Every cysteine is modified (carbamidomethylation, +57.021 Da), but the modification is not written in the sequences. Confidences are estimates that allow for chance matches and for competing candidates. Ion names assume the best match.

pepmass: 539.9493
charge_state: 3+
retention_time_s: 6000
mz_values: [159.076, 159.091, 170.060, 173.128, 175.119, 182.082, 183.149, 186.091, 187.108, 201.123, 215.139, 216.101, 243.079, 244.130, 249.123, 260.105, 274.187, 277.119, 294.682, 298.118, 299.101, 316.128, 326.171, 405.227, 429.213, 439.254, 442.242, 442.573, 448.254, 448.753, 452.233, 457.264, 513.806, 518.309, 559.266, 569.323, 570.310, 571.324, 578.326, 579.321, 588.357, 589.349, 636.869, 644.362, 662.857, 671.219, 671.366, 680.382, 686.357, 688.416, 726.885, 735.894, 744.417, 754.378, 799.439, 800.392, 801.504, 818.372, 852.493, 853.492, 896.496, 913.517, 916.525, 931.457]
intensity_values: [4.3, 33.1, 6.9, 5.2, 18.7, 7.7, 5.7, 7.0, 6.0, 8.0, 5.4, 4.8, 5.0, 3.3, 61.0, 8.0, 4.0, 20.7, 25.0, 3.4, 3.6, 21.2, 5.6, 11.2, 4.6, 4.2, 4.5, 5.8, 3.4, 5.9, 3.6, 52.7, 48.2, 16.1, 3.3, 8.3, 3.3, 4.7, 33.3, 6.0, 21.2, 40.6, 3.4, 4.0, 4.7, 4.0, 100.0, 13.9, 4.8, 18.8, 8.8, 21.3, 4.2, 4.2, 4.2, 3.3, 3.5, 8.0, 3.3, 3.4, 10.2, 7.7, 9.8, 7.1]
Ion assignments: y1+ 175.119 | y5+ 588.357 | y5++ 294.682 | y8+ 913.517 | y8++ 457.264 | y9++ 513.806 | y10++ 578.326 | y11++ 671.366 | y12++ 735.894 | b2+ 277.119 | y6-NH3+ 686.357 | y7-NH3+ 799.439 | y8-NH3+ 896.496 | y8-H2O++ 448.254 | y8-NH3++ 448.753 | y10-H2O++ 569.323 | y11-NH3++ 662.857 | y12-H2O++ 726.885 | a2+ 249.123 | internal-SL-CO 173.128 | internal-SL 201.123 | internal-EW-H2O 298.118 | internal-EW 316.128 | internal-PLD 326.171 | internal-WEL 429.213 | internal-LPLD 439.254 | immonium W 159.091
Leading candidate: FEWELPLDGSLRR
ID confidence: firm, 99%
PTMs: none; Chemical formula: C74H112N20O21; Bonds covered: 7 of 12; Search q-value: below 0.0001; Protein match: Extended synaptotagmin-1 (Esyt1, A0A8C2MCB3); Protein positions: 1029-1041; Precursor neutral mass: 1616.826 Da

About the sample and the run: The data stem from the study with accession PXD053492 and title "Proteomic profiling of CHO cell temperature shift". Material from Cricetulus griseus was analysed. Sample conditions: strain: CHO-K1 (monoclonal antibody producing); material: cells; medium: SFM-II; treatment: 37 °C (no shift). Proteins were digested with trypsin. Acquisition: HCD on Orbitrap Eclipse.